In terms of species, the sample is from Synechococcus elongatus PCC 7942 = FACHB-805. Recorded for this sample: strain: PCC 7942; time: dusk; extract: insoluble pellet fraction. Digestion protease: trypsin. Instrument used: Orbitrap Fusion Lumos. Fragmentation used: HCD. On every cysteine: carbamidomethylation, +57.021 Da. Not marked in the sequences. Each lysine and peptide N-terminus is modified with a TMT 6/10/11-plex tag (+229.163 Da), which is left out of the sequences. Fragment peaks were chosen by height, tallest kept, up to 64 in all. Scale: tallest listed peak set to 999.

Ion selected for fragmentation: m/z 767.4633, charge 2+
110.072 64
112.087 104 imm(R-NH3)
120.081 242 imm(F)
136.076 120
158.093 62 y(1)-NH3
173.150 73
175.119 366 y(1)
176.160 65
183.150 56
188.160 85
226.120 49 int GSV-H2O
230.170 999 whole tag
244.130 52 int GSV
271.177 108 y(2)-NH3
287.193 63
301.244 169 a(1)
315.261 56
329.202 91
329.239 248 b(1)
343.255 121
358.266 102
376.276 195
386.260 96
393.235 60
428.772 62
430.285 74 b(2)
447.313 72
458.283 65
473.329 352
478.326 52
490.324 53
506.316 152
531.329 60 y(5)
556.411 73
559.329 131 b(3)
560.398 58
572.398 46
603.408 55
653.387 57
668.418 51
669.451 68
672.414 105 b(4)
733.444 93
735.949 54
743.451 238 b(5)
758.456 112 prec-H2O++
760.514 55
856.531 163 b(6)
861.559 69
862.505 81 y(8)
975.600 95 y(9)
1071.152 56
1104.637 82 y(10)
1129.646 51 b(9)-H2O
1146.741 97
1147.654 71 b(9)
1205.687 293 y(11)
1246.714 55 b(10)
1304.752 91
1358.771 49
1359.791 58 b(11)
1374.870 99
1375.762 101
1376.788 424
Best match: VTELALFGSVLR
Probability correct: 99%
Modified residues: only the fixed ones
Theoretical neutral mass: 1532.9129 Da
Precursor error: -0.6 ppm
Share of listed intensity explained: 53%
Backbone bonds with an ion: 10 of 11
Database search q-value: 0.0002
Taxon: Synechococcus elongatus
Residues the ladder does not order: G8-S9